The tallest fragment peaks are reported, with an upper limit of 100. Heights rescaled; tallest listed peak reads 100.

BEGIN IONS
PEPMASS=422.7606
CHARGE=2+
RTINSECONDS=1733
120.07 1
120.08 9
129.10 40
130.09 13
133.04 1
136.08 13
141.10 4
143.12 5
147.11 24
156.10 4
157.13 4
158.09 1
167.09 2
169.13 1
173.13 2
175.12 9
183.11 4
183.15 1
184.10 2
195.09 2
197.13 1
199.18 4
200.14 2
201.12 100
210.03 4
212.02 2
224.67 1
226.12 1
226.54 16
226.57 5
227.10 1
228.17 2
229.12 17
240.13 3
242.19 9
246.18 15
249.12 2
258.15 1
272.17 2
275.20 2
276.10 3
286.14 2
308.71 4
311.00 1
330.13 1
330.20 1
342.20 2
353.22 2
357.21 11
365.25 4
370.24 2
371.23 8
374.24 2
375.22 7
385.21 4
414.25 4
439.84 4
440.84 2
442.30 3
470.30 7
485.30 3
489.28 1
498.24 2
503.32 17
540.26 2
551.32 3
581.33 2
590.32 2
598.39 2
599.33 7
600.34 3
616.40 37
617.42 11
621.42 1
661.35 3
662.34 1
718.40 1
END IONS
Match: DILKEVK, high
Mods: none; Chemical formula: C38H69N9O12; Theoretical neutral mass: 843.5066 Da; Matched intensity: 68%; Bonds covered: 6 of 6; Protein: Ribosome-recycling factor (frr, A0ABX5QU71)
Identified fragments:
129.10  y1-H2O
130.09  y1-NH3
147.11  y1
201.12  a2
228.17  y2-H2O
229.12  b2
240.13  int KE-H2O
242.19  int LK
246.18  y2
258.15  int KE
308.71  y5^2+
342.20  b3
353.22  int LKE-H2O
357.21  y3-H2O
365.25  y6^2+
371.23  int LKE
375.22  y3
414.25  precursor-NH3^2+
442.30  a4
470.30  b4
485.30  y4-H2O
503.32  y4
581.33  b5-H2O
598.39  y5-H2O
599.33  b5
616.40  y5

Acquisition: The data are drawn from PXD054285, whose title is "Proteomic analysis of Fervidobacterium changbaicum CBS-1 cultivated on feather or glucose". Sample source (organism): Fervidobacterium changbaicum. The sample: strain: CBS-1; genome: CP026721. The peptides come from proteins digested with trypsin. Data acquired on Orbitrap Exploris 480.